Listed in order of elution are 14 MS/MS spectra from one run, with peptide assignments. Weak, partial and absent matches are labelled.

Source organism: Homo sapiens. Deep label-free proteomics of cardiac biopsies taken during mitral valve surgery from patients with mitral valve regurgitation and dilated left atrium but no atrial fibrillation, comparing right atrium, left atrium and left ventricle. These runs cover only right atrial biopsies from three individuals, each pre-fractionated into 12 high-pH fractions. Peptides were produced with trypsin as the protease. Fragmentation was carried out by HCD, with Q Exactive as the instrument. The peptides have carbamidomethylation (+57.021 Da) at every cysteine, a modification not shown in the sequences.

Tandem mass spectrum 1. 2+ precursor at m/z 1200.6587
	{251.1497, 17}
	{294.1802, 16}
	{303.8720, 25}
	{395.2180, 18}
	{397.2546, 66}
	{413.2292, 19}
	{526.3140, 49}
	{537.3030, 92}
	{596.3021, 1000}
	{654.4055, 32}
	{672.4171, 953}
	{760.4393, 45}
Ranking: no confident match

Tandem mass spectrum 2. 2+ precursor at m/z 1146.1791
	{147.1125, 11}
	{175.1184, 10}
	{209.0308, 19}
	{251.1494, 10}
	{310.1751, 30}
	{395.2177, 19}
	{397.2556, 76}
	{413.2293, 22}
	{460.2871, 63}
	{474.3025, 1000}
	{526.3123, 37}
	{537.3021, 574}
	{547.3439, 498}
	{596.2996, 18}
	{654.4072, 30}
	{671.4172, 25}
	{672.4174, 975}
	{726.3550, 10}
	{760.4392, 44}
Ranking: unidentified

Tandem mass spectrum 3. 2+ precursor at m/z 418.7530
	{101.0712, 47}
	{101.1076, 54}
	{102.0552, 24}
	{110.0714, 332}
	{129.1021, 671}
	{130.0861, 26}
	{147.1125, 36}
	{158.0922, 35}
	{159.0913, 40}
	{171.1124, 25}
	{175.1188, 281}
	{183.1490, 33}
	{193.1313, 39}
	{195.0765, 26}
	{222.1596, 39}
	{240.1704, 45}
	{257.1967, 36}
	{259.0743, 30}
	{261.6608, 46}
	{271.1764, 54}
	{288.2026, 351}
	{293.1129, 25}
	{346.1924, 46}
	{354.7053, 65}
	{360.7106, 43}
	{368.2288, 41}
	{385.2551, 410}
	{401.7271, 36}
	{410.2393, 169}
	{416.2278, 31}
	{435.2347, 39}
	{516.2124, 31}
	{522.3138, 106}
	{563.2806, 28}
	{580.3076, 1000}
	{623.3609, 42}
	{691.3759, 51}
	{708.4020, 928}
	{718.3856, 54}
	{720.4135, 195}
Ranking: {"KSVFSIR": "very low", "KSVFSLR": "very low", "KFVSSIR": "very low"}
Interpreted peaks, taking the likeliest candidate: 101.11 -> a1; 158.09 -> y1-NH3; 175.12 -> y1; 271.18 -> y2-NH3; 288.20 -> y2; 346.19 -> y6-NH3++; 354.71 -> y6++; 410.24 -> precursor-NH3++; 691.38 -> y6-NH3; 708.40 -> y6

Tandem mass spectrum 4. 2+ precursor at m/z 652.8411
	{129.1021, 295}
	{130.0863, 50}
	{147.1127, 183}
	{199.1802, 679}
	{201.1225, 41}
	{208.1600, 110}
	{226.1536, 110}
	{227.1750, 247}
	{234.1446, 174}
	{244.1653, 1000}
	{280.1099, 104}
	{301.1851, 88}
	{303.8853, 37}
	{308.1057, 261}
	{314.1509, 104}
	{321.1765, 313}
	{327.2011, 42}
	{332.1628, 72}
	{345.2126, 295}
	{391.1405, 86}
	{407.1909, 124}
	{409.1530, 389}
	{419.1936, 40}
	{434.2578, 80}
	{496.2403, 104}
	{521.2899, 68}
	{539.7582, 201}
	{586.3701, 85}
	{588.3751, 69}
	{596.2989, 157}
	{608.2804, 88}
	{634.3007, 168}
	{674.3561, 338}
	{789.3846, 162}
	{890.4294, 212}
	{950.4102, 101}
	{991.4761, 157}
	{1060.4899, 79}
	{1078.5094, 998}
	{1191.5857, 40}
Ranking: no confident match

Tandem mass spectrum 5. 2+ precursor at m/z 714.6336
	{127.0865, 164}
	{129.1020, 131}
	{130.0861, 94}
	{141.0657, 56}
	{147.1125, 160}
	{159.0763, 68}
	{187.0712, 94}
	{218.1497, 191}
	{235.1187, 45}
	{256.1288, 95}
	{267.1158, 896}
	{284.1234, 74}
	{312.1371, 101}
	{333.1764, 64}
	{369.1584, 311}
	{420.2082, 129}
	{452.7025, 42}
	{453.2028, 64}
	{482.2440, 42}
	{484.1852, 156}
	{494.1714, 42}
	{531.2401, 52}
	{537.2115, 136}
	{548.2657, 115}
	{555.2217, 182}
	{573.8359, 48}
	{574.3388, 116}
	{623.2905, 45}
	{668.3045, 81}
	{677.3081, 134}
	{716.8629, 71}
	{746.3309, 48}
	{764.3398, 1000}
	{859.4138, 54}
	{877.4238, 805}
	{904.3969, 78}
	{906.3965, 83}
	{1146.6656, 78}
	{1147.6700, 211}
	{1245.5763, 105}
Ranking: no reliable match

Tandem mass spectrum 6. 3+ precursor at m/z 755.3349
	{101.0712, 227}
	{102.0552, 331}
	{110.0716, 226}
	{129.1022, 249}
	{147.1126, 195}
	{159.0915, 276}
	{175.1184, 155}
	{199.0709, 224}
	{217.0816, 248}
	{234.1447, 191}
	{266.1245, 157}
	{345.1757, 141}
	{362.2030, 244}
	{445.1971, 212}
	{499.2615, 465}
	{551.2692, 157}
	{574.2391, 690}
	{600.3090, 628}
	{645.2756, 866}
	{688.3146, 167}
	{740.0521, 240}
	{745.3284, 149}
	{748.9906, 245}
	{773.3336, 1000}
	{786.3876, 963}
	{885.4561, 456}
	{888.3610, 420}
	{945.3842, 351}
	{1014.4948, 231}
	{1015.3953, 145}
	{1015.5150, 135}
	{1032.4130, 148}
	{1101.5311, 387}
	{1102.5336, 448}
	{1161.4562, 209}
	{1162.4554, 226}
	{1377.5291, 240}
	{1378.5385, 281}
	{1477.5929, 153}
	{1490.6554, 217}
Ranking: no peptide assigned

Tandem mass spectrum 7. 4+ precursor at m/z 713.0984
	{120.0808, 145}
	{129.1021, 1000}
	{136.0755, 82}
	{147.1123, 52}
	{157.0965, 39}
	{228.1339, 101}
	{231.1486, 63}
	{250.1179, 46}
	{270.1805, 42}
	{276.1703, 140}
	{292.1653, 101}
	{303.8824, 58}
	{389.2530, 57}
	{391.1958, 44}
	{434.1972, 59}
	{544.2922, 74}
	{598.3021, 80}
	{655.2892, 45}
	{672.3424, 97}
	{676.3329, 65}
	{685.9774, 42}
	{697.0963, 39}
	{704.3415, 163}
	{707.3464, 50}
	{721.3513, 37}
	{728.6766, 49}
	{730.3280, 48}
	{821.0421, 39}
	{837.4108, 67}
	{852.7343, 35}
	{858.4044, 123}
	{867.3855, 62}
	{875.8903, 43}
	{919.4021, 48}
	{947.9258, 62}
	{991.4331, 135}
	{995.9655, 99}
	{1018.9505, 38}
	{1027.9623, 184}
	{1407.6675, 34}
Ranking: unassigned

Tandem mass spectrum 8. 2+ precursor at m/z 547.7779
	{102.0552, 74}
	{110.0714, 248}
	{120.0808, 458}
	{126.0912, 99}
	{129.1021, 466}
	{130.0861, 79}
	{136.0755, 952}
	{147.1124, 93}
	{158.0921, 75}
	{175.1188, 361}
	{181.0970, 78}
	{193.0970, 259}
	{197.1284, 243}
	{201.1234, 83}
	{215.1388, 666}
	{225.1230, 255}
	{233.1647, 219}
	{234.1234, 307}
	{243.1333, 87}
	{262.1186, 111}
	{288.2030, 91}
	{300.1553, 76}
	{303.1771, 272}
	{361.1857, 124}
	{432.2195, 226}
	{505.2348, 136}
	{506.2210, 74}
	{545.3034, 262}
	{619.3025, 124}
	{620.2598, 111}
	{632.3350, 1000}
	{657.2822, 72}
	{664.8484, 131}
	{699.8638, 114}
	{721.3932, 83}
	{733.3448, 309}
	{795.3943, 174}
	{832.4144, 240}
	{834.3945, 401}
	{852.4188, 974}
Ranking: {"ELGYSLEQR": "very high"}
Error: +0.8 ppm
Bonds covered: 7 of 8
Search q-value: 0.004
Interpreted peaks: 102.06 -> a1; 136.08 -> immonium Y; 158.09 -> y1-NH3; 175.12 -> y1; 201.12 -> int SL; 215.14 -> a2; 225.12 -> b2-H2O; 243.13 -> b2; 300.16 -> b3; 303.18 -> y2; 432.22 -> y3; 545.30 -> y4; 632.34 -> y5; 795.39 -> y6; 852.42 -> y7

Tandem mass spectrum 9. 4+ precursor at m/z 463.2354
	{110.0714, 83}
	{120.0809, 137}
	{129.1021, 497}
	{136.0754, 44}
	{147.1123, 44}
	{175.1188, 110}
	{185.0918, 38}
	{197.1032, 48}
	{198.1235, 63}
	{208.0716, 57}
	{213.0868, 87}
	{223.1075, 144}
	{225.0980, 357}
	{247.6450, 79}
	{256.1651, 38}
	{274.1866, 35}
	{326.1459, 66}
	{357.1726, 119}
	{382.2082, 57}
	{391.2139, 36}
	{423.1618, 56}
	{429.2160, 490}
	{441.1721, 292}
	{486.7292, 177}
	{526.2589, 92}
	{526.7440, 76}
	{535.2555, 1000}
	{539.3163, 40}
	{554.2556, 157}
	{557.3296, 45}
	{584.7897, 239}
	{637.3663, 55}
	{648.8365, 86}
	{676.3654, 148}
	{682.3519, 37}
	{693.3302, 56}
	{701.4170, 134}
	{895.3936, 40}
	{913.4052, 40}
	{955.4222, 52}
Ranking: no confident match

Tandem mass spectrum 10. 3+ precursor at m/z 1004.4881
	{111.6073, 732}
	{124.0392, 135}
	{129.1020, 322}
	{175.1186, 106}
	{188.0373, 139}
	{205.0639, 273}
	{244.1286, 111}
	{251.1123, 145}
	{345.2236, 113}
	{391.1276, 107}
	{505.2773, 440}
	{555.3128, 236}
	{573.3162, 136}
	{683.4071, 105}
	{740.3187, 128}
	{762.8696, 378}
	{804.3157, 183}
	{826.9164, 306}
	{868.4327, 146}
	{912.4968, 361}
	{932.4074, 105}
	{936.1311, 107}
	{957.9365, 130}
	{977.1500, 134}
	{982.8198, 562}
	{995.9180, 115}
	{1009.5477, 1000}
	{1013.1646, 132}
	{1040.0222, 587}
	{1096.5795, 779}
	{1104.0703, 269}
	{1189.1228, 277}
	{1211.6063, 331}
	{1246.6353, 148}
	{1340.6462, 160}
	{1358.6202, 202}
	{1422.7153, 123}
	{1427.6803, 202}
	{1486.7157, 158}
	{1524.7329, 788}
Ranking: no reliable match

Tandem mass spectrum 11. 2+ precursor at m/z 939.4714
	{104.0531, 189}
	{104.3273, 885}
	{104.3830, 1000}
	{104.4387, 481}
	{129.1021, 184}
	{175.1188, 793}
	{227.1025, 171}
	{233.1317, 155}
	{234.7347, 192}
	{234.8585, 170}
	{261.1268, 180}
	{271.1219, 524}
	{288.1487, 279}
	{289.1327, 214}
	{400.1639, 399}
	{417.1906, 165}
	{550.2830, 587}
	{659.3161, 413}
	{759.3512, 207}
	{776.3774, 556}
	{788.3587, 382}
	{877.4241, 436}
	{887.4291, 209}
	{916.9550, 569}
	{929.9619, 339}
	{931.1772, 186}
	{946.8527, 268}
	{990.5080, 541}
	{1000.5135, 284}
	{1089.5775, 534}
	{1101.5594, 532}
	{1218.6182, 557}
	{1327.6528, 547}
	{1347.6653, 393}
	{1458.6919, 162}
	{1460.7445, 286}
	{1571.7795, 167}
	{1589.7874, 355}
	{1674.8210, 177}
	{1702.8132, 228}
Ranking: no confident match

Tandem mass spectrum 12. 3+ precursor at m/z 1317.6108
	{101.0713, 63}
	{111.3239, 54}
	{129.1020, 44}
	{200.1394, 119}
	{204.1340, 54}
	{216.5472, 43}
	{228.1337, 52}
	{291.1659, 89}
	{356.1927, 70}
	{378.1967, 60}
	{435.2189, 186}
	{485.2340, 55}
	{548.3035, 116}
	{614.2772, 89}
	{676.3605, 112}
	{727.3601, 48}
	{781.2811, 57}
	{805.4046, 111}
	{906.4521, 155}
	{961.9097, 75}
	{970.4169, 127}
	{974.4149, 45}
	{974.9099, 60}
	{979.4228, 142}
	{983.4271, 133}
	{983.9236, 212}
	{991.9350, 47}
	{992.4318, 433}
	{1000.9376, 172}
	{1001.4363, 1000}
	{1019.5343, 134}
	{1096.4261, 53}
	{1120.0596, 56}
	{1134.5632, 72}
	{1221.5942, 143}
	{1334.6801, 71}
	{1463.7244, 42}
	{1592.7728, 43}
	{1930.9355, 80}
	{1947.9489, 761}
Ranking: no confident match

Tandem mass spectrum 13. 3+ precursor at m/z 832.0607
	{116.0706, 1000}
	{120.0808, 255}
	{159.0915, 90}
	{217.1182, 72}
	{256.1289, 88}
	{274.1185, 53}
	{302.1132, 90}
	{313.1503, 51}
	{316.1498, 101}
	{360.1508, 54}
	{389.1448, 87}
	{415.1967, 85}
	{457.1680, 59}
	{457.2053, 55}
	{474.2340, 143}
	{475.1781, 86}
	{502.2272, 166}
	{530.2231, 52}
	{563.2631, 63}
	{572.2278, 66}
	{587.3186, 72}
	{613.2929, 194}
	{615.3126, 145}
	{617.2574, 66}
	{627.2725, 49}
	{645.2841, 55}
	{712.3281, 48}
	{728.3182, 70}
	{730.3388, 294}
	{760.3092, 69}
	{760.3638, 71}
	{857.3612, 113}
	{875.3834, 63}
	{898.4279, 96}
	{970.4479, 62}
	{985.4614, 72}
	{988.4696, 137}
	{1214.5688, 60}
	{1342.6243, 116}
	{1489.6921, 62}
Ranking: no confident match

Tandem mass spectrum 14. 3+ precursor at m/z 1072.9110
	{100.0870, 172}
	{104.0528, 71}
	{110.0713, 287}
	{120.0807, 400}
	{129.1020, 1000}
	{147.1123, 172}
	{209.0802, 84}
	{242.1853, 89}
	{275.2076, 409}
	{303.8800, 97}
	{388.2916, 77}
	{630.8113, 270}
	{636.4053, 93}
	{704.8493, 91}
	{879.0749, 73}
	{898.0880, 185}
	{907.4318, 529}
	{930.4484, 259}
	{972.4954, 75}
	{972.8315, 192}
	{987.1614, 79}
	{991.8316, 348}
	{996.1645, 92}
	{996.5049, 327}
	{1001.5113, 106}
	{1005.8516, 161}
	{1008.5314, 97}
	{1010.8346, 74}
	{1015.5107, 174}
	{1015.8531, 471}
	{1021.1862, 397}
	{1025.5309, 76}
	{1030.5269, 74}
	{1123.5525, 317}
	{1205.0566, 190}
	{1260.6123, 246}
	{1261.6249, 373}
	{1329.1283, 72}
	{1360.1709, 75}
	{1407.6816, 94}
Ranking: unidentified